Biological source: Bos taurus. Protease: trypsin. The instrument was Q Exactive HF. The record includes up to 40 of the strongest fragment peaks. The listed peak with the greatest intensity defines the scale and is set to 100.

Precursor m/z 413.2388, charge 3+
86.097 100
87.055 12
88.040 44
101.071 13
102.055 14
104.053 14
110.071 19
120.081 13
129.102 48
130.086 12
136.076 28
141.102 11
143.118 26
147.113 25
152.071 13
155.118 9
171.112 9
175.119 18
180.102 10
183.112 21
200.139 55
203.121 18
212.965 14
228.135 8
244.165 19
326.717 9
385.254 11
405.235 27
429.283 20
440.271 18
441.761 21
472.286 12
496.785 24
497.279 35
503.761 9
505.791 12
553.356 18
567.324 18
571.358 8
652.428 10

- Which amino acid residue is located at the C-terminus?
  It is lysine (K).

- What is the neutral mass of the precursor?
  Multiplying (m/z − 1.00728) by 3 gives a neutral mass of 1236.695 Da.

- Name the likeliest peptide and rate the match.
  NLQTEVIHRK (very strong, 99%)

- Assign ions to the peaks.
  147.113 is y1, 440.271 is y3, 553.356 is y4, 652.428 is y5, 326.717 is y5(2+), 441.761 is y7(2+), 505.791 is y8(2+), 228.135 is b2, 129.102 is y1-H2O, 130.086 is y1-NH3, 496.785 is y8-H2O(2+), 497.279 is y8-NH3(2+), 87.055 is a1, 200.139 is a2, 86.097 is imm(L/I), 101.071 is imm(Q), 102.055 is imm(E), 110.071 is imm(H)

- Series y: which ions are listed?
  y1, y3, y4, y5, y7 and y8.

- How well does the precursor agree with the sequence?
  The computed m/z is 413.2386; the error is therefore +0.6 ppm.